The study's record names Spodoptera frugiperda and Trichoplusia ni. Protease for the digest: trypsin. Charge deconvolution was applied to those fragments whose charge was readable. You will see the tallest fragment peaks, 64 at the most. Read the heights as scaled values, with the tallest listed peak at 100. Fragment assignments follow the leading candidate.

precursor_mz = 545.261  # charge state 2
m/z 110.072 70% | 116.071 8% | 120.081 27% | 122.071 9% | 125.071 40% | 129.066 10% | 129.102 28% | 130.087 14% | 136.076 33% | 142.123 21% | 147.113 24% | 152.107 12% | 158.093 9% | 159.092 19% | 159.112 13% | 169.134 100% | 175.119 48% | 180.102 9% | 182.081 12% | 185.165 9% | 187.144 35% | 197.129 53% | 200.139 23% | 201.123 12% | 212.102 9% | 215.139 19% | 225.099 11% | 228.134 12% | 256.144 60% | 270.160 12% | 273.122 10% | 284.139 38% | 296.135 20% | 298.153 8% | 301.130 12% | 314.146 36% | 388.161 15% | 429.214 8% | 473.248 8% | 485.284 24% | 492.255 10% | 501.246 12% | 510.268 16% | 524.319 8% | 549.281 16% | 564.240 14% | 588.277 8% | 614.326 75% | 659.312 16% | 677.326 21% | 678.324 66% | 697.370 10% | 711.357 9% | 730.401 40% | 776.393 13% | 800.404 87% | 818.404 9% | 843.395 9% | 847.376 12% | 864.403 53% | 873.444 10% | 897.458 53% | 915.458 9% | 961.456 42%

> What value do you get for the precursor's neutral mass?
First m/z − 1.00728, then × 2: 1088.507 Da.

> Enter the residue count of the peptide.
Residues: 9.

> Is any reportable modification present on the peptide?
Yes. Present: oxidation on M6.

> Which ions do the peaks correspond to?
175.12 = y1+ +R; 549.28 = y4+ +M(+15.99)NL; 678.32 = y5+ +E; 864.40 = y6+ +W; 961.46 = y7+ +P; 129.07 = b2+ +GA; 158.09 = y1-NH3+; 485.28 = y4-CH4SO+; 614.33 = y5-CH4SO+; 800.40 = y6-CH4SO+; 847.38 = y6-NH3+; 897.46 = y7-CH4SO+; 159.09 = immonium W

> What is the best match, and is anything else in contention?
GAPWEM(+15.99)NLR, 99%